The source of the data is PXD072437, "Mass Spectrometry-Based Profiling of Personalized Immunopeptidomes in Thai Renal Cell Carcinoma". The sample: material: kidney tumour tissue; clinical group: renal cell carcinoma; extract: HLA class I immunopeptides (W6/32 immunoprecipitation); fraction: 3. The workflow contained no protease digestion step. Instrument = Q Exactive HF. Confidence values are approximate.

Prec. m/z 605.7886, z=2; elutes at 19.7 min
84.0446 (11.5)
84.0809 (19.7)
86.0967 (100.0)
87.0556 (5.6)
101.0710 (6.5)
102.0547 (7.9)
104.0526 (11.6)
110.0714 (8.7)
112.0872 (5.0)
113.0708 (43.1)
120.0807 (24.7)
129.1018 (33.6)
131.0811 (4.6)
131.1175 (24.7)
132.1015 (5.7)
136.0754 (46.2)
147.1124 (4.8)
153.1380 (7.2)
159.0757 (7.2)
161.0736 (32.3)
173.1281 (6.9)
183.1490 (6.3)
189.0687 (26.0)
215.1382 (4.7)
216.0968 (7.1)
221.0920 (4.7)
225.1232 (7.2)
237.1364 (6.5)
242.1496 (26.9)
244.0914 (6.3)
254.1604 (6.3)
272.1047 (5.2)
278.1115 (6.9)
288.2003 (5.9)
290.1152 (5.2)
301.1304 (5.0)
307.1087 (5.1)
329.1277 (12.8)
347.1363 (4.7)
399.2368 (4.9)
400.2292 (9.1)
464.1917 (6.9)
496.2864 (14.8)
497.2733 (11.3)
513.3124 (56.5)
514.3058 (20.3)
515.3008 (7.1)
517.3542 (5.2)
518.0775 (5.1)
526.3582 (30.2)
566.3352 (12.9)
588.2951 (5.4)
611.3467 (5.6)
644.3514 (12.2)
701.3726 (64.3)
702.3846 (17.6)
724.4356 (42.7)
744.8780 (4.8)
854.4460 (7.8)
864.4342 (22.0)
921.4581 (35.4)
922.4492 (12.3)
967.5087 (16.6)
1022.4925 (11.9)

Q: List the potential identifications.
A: GMTGYGMPRQI, 99%

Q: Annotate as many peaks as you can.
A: 84.0446 = Imm-Q-NH3; 86.0967 = Imm-L/I; 101.0710 = Imm-Q; 104.0526 = Imm-M; 112.0872 = Imm-R-NH3; 131.0811 = int(TG-CO); 132.1015 = y1; 136.0754 = Imm-Y; 159.0757 = int(TG); 161.0736 = a2; 189.0687 = b2; 221.0920 = int(GY); 242.1496 = y2-H2O; 254.1604 = int(PR); 272.1047 = b3-H2O; 278.1115 = int(GYG); 290.1152 = b3; 329.1277 = b4-H2O; 347.1363 = b4; 399.2368 = y3-NH3; 496.2864 = y4-NH3; 513.3124 = y4; 644.3514 = y5; 701.3726 = y6; 702.3846 = y6 13C; 864.4342 = y7; 921.4581 = y8; 922.4492 = y8 13C

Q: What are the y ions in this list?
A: y1, y4, y5, y6, y7 and y8.

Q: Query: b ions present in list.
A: b2, b3 and b4.

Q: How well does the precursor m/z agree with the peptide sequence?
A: That is an error of -0.7 ppm, since the calculated m/z is 605.7890.